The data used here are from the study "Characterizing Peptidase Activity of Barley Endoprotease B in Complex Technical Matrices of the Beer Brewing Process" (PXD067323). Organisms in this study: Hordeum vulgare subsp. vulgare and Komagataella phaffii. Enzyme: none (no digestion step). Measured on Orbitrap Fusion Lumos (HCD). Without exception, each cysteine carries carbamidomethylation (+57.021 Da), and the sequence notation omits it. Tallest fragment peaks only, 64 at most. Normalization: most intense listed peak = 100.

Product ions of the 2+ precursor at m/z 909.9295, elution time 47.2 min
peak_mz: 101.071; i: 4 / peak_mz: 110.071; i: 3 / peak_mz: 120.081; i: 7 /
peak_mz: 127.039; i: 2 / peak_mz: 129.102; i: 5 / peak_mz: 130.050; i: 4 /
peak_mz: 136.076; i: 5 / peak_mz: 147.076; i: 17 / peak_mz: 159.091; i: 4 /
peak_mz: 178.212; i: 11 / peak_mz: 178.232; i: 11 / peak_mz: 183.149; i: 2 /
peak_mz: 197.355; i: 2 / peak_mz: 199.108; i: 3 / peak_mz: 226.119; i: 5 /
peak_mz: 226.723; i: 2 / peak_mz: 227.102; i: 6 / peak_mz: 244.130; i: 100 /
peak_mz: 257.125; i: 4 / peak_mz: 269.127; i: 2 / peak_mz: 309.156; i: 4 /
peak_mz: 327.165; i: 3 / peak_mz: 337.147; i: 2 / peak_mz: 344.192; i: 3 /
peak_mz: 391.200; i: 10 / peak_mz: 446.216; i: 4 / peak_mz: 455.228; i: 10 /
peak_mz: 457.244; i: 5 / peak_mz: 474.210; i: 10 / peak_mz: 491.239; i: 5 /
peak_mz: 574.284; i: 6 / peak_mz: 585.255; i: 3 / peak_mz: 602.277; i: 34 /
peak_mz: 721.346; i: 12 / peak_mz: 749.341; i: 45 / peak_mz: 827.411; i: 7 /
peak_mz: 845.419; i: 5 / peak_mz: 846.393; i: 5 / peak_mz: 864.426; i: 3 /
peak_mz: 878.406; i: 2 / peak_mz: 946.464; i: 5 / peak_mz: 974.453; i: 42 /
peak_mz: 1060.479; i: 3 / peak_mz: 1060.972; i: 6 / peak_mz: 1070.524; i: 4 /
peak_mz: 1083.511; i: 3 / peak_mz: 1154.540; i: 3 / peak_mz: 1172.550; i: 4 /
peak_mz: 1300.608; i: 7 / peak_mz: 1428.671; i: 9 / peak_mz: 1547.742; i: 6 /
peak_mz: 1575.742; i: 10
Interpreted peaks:
| m/z | ion |
|---|---|
| 147.076 | y1 |
| 244.130 | y2 |
| 391.200 | y3 |
| 845.419 | y7 |
| 1070.524 | y9 |
| 337.147 | b3 |
| 474.210 | b4 |
| 602.277 | b5 |
| 749.341 | b6 |
| 846.393 | b7 |
| 974.453 | b8 |
| 1172.550 | b10 |
| 1300.608 | b11 |
| 1428.671 | b12 |
| 1575.742 | b13 |
| 130.050 | y1-NH3 |
| 226.119 | y2-H2O |
| 227.102 | y2-NH3 |
| 827.411 | y7-H2O |
| 1154.540 | b10-H2O |
| 309.156 | a3 |
| 446.216 | a4 |
| 721.346 | a6 |
| 1547.742 | a13 |
| 199.108 | internal PT |
| 257.125 | internal QQ |
| 327.165 | internal QPT |
| 455.228 | internal QPTQ |
| 491.239 | internal PQHQ |
| 101.071 | Q immonium |
| 110.071 | H immonium |
| 120.081 | F immonium |
Proposed peptide: [Gln->pyro-Glu]-QPQHQFPQPTQQFPQ
Conf.: secure, 99%
Other candidates: none close
Mods: cyclisation to pyroglutamate on the N-terminus | Molecular formula: C83H115N23O24 | Explained intensity: 82% | Bonds covered: 11 of 14 | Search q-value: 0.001 | Stretches of unproven order: Q1-Q3, P9-T10